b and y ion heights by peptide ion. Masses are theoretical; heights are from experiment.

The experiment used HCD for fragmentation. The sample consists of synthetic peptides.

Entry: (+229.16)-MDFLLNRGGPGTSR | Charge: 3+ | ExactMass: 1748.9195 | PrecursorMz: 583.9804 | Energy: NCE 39
picco 175.119: 0.63 (y1) / picco 259.140: 0.11 (y5^2+) / picco 262.151: 0.09 (y2) / picco 361.211: 0.12 (b1) / picco 363.199: 0.03 (y3) / picco 394.212: 0.07 (y8^2+) / picco 420.220: 0.10 (y4) / picco 451.234: 0.05 (y9^2+) / picco 476.238: 0.95 (b2) / picco 507.776: 0.08 (y10^2+) /
picco 517.273: 0.23 (y5) / picco 560.313: 0.18 (b7^2+) / picco 564.318: 0.09 (y11^2+) / picco 574.294: 0.22 (y6) / picco 588.823: 0.06 (b8^2+) / picco 617.334: 0.15 (b9^2+) / picco 623.306: 0.78 (b3) / picco 631.316: 0.67 (y7) / picco 637.852: 1.00 (y12^2+) / picco 665.861: 0.03 (b10^2+) /
picco 694.371: 0.22 (b11^2+) / picco 695.365: 0.23 (y13^2+) / picco 736.390: 0.73 (b4) / picco 744.895: 0.13 (b12^2+) / picco 788.411: 0.22 (b13^2+) / picco 849.474: 0.16 (b5) / picco 963.517: 0.06 (b6)

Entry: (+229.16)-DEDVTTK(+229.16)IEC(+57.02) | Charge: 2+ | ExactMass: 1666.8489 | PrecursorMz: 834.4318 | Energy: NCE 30
picco 179.048: 0.04 (y1) / picco 308.091: 0.01 (y2) / picco 345.197: 0.30 (b1) / picco 474.240: 0.18 (b2) / picco 589.267: 0.84 (b3) / picco 624.348: 0.63 (b7^2+) / picco 680.890: 0.58 (b8^2+) / picco 688.335: 0.22 (b4) / picco 745.411: 1.00 (b9^2+) / picco 778.433: 0.13 (y4) /
picco 789.383: 0.12 (b5) / picco 879.481: 0.11 (y5) / picco 890.430: 0.09 (b6) / picco 980.528: 0.16 (y6) / picco 1079.597: 0.28 (y7) / picco 1194.624: 0.09 (y8) / picco 1323.666: 0.07 (y9)

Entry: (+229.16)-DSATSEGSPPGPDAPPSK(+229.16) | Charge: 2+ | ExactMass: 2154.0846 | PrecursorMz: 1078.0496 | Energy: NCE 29
picco 345.197: 0.12 (b1) / picco 376.276: 0.10 (y1) / picco 432.229: 0.05 (b2) / picco 503.266: 0.09 (b3) / picco 547.806: 0.02 (y9^2+) / picco 560.361: 0.10 (y3) / picco 596.332: 0.35 (y10^2+) / picco 604.314: 0.08 (b4) / picco 657.413: 0.86 (y4) / picco 691.346: 0.09 (b5) /
picco 728.450: 0.63 (y5) / picco 820.389: 0.21 (b6) / picco 877.410: 0.19 (b7) / picco 940.530: 0.14 (y7) / picco 964.442: 1.00 (b8) / picco 997.552: 0.09 (y8) / picco 1061.495: 0.08 (b9) / picco 1094.604: 0.17 (y9) / picco 1191.657: 0.76 (y10) / picco 1215.569: 0.09 (b11) /
picco 1278.689: 0.04 (y11) / picco 1335.711: 0.11 (y12) / picco 1427.649: 0.39 (b13) / picco 1498.686: 0.20 (b14) / picco 1551.785: 0.03 (y14) / picco 1595.739: 0.02 (b15) / picco 1652.833: 0.03 (y15)

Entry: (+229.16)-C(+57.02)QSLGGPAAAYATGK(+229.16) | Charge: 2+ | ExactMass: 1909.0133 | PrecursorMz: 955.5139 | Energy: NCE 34
picco 376.276: 0.53 (y1) / picco 390.201: 0.84 (b1) / picco 433.297: 0.81 (y2) / picco 518.259: 0.69 (b2) / picco 534.345: 0.90 (y3) / picco 605.291: 1.00 (b3) / picco 605.382: 0.72 (y4) / picco 718.376: 0.85 (b4) / picco 768.445: 0.65 (y5) / picco 775.397: 0.69 (b5) /
picco 832.418: 0.84 (b6) / picco 839.482: 0.60 (y6) / picco 910.520: 0.41 (y7) / picco 929.471: 0.07 (b7) / picco 981.557: 0.08 (y8) / picco 1000.508: 0.40 (b8) / picco 1071.545: 0.42 (b9) / picco 1078.609: 0.39 (y9) / picco 1135.631: 0.27 (y10) / picco 1142.583: 0.33 (b10) /
picco 1192.652: 0.54 (y11) / picco 1376.683: 0.13 (b12) / picco 1392.768: 0.13 (y13) / picco 1477.731: 0.04 (b13) / picco 1520.827: 0.05 (y14) / picco 1534.752: 0.03 (b14)

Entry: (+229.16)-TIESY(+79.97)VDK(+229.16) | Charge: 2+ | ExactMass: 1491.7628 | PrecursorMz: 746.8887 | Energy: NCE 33
picco 331.218: 0.40 (b1) / picco 376.276: 1.00 (y1) / picco 444.302: 0.36 (b2) / picco 491.303: 0.15 (y2) / picco 573.345: 0.31 (b3) / picco 590.371: 0.09 (y3) / picco 660.377: 0.08 (b4) / picco 833.401: 0.04 (y4) / picco 903.406: 0.05 (b5) / picco 920.433: 0.18 (y5) /
picco 1002.475: 0.06 (b6) / picco 1049.475: 0.06 (y6) / picco 1117.502: 0.30 (b7) / picco 1162.559: 0.10 (y7)